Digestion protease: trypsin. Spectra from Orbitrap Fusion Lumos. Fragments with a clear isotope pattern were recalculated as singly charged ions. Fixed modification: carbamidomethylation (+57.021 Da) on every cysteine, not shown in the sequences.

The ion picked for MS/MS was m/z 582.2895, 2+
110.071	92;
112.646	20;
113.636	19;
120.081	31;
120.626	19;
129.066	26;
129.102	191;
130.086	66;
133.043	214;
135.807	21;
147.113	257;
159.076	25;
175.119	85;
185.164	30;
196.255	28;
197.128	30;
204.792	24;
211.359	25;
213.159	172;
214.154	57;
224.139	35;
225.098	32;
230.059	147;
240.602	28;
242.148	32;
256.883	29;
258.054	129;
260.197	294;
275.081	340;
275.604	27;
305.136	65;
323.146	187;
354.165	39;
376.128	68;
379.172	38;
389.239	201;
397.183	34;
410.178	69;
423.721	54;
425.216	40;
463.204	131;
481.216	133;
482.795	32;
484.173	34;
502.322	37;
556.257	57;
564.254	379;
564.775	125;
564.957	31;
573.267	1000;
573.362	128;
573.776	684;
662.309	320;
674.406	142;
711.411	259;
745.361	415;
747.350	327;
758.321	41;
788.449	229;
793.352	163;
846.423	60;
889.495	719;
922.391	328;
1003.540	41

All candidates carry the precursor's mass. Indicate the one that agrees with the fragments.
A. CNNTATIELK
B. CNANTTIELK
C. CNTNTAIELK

C, that is, CNTNTAIELK. b and y ions matched in the spectrum: 8 for A, 7 for B and 11 for C.

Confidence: 0.99
Ion assignments:
y1-H2O	129.102
y1-NH3	130.086
a1	133.043
y1	147.113
b2-NH3	258.054
y2	260.197
b2	275.081
b3	376.128
y3	389.239
y4	502.322
y5	573.362
p-NH3 2+	573.776
y6	674.406
y7	788.449
y8	889.495
y9	1003.540